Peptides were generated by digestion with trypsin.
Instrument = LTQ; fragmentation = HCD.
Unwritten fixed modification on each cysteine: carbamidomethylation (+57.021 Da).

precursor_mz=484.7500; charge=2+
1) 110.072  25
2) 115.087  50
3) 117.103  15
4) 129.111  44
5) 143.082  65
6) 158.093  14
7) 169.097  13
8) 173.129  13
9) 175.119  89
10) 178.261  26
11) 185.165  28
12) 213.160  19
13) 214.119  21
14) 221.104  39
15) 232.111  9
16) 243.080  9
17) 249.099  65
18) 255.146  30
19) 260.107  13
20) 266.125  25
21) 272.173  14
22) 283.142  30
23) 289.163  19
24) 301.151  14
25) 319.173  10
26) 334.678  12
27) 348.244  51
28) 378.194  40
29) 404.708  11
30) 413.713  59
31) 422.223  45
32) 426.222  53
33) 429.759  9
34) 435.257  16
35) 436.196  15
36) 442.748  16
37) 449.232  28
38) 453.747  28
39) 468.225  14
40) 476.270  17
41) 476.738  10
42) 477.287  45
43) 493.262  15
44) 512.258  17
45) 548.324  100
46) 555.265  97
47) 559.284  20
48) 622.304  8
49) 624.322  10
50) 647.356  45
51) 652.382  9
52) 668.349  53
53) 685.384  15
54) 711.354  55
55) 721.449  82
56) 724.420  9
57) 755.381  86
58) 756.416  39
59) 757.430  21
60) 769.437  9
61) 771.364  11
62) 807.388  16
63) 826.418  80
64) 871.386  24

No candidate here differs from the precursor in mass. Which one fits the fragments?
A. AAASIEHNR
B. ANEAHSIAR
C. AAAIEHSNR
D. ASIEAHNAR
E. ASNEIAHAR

(A)
Totals of matched b and y ions: 14 for A, 2 for B, 9 for C, 2 for D and 2 for E.

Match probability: 99%
Peaks accounted for: 175.119 [y1+] | 289.163 [y2+] | 426.222 [y3+] | 555.265 [y4+] | 668.349 [y5+] | 334.678 [y5++] | 755.381 [y6+] | 378.194 [y6++] | 826.418 [y7+] | 413.713 [y7++] | 449.232 [y8++] | 143.082 [b2+] | 214.119 [b3+] | 301.151 [b4+] | 158.093 [y1-NH3+] | 404.708 [y7-H2O++] | 283.142 [b4-H2O+] | 115.087 [a2+] | 110.072 [imm(H)]